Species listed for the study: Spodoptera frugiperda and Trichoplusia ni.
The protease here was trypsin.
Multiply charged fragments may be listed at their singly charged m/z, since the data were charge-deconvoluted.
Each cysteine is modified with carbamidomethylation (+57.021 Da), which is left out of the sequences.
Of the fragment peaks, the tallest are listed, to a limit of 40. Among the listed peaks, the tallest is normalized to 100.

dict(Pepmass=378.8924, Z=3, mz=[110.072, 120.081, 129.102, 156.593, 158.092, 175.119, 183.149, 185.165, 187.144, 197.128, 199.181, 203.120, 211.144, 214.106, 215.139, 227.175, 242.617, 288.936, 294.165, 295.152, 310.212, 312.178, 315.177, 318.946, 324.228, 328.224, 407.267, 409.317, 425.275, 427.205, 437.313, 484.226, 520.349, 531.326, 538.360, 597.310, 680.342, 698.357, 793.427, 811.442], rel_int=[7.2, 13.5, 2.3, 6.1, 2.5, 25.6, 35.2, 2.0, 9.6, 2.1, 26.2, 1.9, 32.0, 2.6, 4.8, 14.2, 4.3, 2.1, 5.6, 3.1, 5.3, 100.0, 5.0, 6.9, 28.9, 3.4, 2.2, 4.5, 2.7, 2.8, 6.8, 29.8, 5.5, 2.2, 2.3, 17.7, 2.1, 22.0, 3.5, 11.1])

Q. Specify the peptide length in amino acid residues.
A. 10 residues long.

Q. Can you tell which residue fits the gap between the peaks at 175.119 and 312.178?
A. The residue mass of histidine (H) is 137.059, which matches the gap of 137.059.

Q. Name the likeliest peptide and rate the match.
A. PLLLTLGDHR
P(correct): 99%

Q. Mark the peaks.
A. y1 = 175.119, y2 = 312.178, y2(2+) = 156.593, y3 = 427.205, y3(2+) = 214.106, y4 = 484.226, y4(2+) = 242.617, y5 = 597.310, y6 = 698.357, y7 = 811.442, b2 = 211.144, b3 = 324.228, b4 = 437.313, b5 = 538.360, y1-NH3 = 158.092, y2-H2O = 294.165, y2-NH3 = 295.152, y6-H2O = 680.342, y7-H2O = 793.427, b5-H2O = 520.349, a2 = 183.149, a4 = 409.317, int. LT-CO = 187.144, int. LT-H2O = 197.128, int. LL-CO = 199.181, int. LT = 215.139, int. LL = 227.175, int. LLT-H2O = 310.212, int. LLT = 328.224, imm H = 110.072

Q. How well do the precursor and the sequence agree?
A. Theoretical m/z = 378.8925, thus error = -0.3 ppm.

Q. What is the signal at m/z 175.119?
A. The ion at m/z 175.119 is y1, corresponding to the last residue (R), charge 1+.

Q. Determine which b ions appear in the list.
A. b2, b3, b4 and b5.